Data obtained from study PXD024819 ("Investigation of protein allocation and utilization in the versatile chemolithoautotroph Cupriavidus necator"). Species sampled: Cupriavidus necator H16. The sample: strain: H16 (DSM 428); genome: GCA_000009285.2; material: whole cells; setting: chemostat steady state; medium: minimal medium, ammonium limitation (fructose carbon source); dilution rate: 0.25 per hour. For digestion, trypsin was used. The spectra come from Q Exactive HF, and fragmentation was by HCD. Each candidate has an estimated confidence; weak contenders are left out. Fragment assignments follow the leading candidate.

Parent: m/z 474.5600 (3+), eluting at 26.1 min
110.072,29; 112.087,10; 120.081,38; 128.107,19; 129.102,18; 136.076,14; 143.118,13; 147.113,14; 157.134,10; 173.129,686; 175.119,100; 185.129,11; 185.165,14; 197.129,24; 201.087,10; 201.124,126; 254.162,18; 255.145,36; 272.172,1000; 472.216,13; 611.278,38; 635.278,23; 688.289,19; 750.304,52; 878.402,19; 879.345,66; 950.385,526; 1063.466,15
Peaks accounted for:
* 175.12 = y1+
* 272.17 = y2+
* 611.28 = y10++
* 201.12 = b2+
* 254.16 = y2-H2O+
* 255.15 = y2-NH3+
* 173.13 = a2+
* 157.13 = int. LA-CO
* 185.13 = int. LA
* 201.09 = int. AE
* 472.22 = int. AEDR
* 112.09 = immonium R-NH3
* 120.08 = immonium F
Potential peptides:
  SLAEDRSEFDPR 90%
Modifications: none | Molecular formula: C59H92N18O23 | Monoisotopic mass: 1420.6583 Da | Precursor mass error: -0.1 ppm | Explained intensity: 71% | Backbone bonds with an ion: 3 of 11 | Protein match: Fructose-bisphosphate aldolase, plasmid (cbbAP, Q59101) | Species: Cupriavidus necator | Precursor neutral mass: 1420.658 Da